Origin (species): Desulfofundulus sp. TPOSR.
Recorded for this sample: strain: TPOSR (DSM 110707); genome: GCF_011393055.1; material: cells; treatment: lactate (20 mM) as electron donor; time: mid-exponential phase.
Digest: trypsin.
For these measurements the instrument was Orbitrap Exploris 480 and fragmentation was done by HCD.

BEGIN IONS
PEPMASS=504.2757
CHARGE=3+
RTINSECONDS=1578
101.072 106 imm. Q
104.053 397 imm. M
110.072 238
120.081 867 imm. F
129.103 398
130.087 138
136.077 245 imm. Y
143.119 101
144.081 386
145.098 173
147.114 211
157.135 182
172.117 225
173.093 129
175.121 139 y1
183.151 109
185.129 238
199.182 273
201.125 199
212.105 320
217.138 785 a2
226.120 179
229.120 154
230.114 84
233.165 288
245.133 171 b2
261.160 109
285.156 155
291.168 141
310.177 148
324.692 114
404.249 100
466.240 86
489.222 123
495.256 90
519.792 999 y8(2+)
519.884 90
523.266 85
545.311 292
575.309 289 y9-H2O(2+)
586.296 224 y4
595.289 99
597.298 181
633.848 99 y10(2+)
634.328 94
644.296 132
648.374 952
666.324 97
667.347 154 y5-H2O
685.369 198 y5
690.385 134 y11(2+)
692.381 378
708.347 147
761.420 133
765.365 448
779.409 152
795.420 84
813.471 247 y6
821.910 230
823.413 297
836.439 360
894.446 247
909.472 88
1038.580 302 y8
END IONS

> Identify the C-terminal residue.
That is arginine (R).

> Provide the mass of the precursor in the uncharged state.
The expression (m/z − 1.00728) × 3 evaluates to 1509.805 Da.

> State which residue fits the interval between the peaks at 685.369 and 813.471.
The peaks are 128.102 apart, matching lysine (K) with residue mass 128.095.

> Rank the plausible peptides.
MIVEPQKVFYTR
Estimated confidence: near certain